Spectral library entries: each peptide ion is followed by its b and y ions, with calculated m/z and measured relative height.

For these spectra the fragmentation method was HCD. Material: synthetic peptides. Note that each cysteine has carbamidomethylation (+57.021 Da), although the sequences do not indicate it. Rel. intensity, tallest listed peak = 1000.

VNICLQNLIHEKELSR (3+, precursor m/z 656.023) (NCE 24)
(175.1190,53) y1
(214.1186,514) b2
(327.2027,118) b3
(449.7407,46) y7++
(506.2827,38) y8++
(600.3174,31) b5
(619.8462,73) y10++
(632.3726,39) y5
(683.8755,194) y11++
(740.4175,386) y12++
(820.4329,1000) y13++
(876.9749,881) y14++
(898.4741,39) y7
(933.9963,147) y15++
(1011.5582,26) y8

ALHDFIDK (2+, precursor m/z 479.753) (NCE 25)
(147.1128,92) y1
(185.1284,59) b2
(262.1397,77) y2
(322.1874,97) b3
(375.2238,14) y3
(387.6927,1000) y6++
(406.7005,5) b7++
(437.2143,47) b4
(444.2347,148) y7++
(522.2922,51) y4
(584.2827,50) b5
(637.3192,150) y5
(697.3668,46) b6
(774.3781,234) y6
(812.3937,76) b7
(887.4622,6) y7

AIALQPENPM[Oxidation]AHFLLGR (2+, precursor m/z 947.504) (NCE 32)
(175.1190,31) y1
(185.1284,533) b2
(232.1404,114) y2
(256.1656,1000) b3
(345.2245,84) y3
(369.2496,251) b4
(458.3085,81) y4
(497.3082,64) b5
(529.2842,83) y9++
(586.3057,88) y10++
(605.3770,106) y5
(650.8270,12) y11++
(699.3533,359) y12++
(742.4359,112) y6
(763.3826,13) y13++
(813.4730,89) y7
(819.9247,12) y14++
(837.4465,12) b8
(855.4432,27) y15++
(960.5084,13) y8
(1057.5612,200) y9
(1171.6041,86) y10
(1289.6307,7) b12
(1300.6467,34) y11
(1397.6995,640) y12
(1436.6991,8) b13
(1525.7581,68) y13
(1549.7832,6) b14
(1638.8420,12) y14
(1709.8792,7) y15

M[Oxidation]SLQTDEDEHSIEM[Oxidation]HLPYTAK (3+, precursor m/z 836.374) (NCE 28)
(147.1128,224) y1
(218.1499,111) y2
(235.0747,796) b2
(319.1976,95) y3
(348.1588,601) b3
(476.2173,61) b4
(579.3137,1000) y5
(653.3290,103) y11++
(692.3978,80) y6
(721.8585,79) y12++
(786.3798,193) y13++
(829.4567,97) y7
(908.4146,260) y15++
(965.9280,358) y16++
(1016.4518,865) y17++
(1080.4811,496) y18++
(1105.5347,71) y9
(1137.0232,216) y19++
(1180.5392,179) y20++
(1305.6508,116) y11